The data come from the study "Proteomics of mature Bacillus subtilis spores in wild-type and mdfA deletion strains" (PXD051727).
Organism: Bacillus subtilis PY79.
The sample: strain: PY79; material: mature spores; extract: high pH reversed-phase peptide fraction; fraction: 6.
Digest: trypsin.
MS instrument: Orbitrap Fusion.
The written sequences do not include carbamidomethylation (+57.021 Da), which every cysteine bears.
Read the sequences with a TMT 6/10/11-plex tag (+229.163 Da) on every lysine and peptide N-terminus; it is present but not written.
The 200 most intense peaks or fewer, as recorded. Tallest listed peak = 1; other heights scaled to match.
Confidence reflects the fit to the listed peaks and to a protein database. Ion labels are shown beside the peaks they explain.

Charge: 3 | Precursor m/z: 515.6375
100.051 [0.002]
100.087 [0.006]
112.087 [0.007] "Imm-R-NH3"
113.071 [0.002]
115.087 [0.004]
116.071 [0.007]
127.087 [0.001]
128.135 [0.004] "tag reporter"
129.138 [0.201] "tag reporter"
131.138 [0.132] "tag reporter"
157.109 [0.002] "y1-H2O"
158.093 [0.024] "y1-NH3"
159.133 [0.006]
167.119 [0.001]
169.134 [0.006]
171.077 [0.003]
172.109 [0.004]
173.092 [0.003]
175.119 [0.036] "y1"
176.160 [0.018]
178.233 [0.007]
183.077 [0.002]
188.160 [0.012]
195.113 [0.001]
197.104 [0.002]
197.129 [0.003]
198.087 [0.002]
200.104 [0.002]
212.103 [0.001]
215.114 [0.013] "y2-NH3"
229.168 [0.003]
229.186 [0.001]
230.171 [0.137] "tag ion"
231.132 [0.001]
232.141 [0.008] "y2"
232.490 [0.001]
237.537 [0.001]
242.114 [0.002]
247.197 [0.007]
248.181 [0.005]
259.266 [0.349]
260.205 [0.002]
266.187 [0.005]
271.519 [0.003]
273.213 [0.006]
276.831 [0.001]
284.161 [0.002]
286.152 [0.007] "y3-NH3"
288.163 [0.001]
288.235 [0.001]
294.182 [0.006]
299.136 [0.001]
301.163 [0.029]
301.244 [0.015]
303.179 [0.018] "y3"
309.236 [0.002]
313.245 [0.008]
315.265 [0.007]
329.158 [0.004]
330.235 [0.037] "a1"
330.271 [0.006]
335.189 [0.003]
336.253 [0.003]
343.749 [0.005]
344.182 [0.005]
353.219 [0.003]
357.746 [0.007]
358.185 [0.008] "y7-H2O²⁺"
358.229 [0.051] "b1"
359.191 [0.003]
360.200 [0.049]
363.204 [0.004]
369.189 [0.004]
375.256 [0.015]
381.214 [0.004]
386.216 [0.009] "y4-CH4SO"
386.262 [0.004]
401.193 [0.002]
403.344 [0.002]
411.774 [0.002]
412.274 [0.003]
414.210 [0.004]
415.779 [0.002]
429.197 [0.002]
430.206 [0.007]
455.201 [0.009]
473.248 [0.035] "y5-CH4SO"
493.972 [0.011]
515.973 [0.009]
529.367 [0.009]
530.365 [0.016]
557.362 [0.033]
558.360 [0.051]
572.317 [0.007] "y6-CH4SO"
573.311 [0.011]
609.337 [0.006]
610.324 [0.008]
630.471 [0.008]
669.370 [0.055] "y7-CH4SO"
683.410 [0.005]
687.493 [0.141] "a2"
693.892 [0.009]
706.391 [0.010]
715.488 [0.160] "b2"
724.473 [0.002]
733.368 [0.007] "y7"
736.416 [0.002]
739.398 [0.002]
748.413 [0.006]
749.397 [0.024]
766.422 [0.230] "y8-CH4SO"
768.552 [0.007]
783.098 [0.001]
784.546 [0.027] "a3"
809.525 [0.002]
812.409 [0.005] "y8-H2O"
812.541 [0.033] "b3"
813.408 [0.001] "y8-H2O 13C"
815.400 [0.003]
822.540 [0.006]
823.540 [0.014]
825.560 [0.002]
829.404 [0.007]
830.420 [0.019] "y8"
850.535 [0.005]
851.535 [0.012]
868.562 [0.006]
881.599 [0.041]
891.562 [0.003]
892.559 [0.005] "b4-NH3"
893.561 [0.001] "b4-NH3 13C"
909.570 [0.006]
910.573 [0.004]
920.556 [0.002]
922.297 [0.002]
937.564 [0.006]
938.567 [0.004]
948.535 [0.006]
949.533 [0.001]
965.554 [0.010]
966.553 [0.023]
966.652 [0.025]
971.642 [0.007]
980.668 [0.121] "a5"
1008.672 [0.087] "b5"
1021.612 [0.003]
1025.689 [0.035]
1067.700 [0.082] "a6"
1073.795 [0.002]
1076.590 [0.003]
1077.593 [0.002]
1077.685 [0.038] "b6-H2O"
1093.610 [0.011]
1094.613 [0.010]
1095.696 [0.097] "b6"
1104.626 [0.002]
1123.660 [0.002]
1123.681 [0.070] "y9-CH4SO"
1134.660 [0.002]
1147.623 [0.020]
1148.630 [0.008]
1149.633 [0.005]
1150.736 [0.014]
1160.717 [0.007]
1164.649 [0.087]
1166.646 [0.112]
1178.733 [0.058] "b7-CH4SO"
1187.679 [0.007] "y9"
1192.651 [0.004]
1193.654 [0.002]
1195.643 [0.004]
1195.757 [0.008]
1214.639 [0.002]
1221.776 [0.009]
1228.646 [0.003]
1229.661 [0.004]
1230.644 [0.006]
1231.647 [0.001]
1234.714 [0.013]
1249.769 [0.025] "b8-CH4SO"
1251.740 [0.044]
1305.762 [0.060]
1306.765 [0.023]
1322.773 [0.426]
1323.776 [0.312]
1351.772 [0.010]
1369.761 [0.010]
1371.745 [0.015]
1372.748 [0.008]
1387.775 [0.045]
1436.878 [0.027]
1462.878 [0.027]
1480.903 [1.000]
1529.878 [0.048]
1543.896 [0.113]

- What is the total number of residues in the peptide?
  It contains 10 residues.

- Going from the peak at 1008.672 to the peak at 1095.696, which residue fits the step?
  The residue mass of serine (S) is 87.032, which matches the gap of 87.024.

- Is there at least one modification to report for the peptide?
  Yes (oxidation on M7).

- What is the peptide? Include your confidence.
  QKPPVSM(+15.99)AGR
ID confidence: confident, 99%